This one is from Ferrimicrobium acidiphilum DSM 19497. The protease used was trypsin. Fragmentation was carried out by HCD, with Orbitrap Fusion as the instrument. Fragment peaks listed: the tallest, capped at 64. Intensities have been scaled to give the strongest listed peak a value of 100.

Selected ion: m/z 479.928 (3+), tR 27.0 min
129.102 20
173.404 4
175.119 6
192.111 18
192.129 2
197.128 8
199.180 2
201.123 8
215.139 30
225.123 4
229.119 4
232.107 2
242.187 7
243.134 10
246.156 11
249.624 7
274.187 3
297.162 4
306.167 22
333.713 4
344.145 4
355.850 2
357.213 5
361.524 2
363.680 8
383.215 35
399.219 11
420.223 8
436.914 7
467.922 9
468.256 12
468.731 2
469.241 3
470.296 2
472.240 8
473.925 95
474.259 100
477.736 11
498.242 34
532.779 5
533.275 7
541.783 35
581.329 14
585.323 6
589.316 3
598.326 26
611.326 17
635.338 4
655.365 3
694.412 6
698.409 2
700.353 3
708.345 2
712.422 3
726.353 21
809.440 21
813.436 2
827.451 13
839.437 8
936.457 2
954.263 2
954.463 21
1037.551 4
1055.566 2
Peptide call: ELLKDIDLDHAR - 99%
Intensity explained: 88%; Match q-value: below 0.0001; Protein's organism: Ferrimicrobium acidiphilum; Observed mass: 1436.762 Da
Identified fragments: precursor-H2O+++ iso1 = 474.259, precursor-H2O+++ = 473.925, y3 = 383.215, y9++ = 541.783, y4 = 498.242, a2 = 215.139, y10++ = 598.326, y5++ = 306.167, b7-H2O = 809.440, y6 = 726.353, y8 = 954.463, y3++ = 192.111, y5 = 611.326, b5-H2O = 581.329, b7 = 827.451, y8++ = 477.736, y2 = 246.156, y10+++ = 399.219, b2 = 243.134, y6++ = 363.680, internal KDID = 472.240, internal DI-CO = 201.123, y7 = 839.437, y7++ = 420.223, y11+++ = 436.914, y9-NH3++ = 533.275, y4++ = 249.624, internal LK = 242.187, y1 = 175.119, b6-H2O = 694.412, y9-H2O++ = 532.779, internal LKD = 357.213, b9-H2O = 1037.551, internal DI = 229.119, internal DID = 344.145, b2-H2O = 225.123, y5-H2O++ = 297.162, y10-H2O++ = 589.316, b6 = 712.422, b9 = 1055.566, y8-H2O++ = 468.731, y9+++ = 361.524, internal LLKD = 470.296, y8-H2O = 936.457, y6-H2O = 708.345